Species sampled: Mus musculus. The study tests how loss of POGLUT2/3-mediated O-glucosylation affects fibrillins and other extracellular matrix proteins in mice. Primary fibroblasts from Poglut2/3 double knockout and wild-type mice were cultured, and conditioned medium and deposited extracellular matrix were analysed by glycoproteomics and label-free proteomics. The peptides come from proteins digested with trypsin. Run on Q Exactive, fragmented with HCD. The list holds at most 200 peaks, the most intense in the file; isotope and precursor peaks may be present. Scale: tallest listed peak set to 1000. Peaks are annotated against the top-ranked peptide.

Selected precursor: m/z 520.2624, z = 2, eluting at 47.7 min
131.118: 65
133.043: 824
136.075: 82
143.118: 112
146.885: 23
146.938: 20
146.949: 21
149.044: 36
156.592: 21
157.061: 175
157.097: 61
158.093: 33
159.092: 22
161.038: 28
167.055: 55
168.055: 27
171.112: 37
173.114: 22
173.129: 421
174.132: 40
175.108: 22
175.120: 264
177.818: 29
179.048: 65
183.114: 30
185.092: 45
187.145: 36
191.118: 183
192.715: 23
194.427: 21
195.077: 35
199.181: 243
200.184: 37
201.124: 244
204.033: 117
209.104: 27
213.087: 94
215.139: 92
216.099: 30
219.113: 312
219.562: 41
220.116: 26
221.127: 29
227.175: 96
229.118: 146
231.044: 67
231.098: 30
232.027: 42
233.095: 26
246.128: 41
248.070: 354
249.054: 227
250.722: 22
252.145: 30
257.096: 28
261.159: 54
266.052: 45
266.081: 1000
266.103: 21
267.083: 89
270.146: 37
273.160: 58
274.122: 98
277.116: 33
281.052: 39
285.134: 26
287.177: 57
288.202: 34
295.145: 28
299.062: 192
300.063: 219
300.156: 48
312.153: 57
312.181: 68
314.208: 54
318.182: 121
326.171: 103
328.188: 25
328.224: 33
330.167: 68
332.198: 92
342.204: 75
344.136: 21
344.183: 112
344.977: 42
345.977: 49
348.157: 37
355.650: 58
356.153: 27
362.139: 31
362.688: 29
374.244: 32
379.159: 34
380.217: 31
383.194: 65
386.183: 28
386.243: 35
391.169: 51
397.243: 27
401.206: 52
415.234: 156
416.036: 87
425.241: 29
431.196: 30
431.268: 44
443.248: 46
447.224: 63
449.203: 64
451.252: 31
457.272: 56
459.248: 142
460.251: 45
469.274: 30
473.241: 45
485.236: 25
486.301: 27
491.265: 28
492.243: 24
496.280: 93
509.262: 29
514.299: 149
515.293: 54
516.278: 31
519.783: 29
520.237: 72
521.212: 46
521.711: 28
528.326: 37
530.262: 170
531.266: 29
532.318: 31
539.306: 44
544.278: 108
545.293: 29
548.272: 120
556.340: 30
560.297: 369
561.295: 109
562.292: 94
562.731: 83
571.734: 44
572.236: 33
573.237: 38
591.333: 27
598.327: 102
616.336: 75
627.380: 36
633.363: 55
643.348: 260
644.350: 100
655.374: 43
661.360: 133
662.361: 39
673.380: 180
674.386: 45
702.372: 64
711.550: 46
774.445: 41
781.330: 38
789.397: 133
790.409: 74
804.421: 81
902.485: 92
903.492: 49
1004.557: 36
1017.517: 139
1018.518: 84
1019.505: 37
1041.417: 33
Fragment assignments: {"266.081": "y2 +C(cam)S", "219.113": "b2 +FA", "318.182": "b3 +V", "447.224": "b4 +E", "548.272": "b5 +T", "661.360": "b6 +L", "774.445": "b7 +I", "248.070": "y2-H2O", "530.262": "b5-H2O", "643.348": "b6-H2O", "191.118": "a2", "633.363": "a6", "300.156": "internal AVE", "326.171": "internal ETL-H2O", "328.224": "internal TLI", "330.167": "internal VET", "344.183": "internal ETL", "401.206": "internal AVET", "443.248": "internal VETL", "133.043": "imm C(cam)", "220.116": "b2+i", "267.083": "y2+i", "531.266": "b5-H2O+i", "644.350": "b6-H2O+i", "662.361": "b6+i"}
Ranking:
  FAVETLIC(cam)S, 99%
Modifications: carbamidomethylation on C8
Calculated mass: 1038.5056 Da
Precursor error: +4.5 ppm
Bonds covered: 6 of 8
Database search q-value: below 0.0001
Precursor neutral mass: 1038.510 Da
Order not fixed by the main ion series: F1-A2, C8-S9
Apparently also in the isolation window: SLILLDLSYNHLR (3+, m/z 519.63): y1 175.120, b2 201.124, y2 288.202, b3 314.208, y4 539.306, y5 702.372, y6 789.397, y7 902.485, y8 1017.517